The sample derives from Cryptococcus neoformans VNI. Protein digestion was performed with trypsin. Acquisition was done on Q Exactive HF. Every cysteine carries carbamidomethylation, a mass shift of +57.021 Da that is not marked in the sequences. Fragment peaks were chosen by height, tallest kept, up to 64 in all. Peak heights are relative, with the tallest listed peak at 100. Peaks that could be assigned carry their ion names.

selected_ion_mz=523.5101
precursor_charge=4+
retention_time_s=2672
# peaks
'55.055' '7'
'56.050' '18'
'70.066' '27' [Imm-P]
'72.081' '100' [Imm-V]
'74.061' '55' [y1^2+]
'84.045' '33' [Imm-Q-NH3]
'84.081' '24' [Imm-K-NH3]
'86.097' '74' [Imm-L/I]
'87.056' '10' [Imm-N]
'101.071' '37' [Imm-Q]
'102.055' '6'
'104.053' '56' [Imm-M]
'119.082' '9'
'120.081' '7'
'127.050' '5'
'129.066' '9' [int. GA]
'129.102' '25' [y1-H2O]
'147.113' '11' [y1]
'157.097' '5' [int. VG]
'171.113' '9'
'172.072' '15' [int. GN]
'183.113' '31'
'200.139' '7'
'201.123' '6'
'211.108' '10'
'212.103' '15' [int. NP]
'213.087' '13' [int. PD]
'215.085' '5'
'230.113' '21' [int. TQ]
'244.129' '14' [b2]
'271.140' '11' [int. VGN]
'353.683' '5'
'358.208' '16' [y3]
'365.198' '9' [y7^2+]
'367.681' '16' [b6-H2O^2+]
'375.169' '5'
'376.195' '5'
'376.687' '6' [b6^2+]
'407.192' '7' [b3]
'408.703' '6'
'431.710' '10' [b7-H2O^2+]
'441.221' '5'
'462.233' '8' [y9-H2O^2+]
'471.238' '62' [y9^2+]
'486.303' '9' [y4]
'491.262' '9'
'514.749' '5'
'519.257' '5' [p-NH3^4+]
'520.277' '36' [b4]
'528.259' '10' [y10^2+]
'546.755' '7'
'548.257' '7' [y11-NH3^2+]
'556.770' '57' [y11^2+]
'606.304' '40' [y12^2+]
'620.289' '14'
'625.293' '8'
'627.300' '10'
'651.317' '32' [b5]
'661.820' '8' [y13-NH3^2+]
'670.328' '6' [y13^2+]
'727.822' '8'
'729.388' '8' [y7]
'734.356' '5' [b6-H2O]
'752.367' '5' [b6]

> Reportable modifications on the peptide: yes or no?
Modifications to report: none.

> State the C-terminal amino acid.
K, that is, lysine.

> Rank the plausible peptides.
1. KDYLMTQVGNPDGADKPNK: firm

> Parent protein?
Fructose-bisphosphate aldolase (CNAG_06770, J9VI18), residues 308 to 326.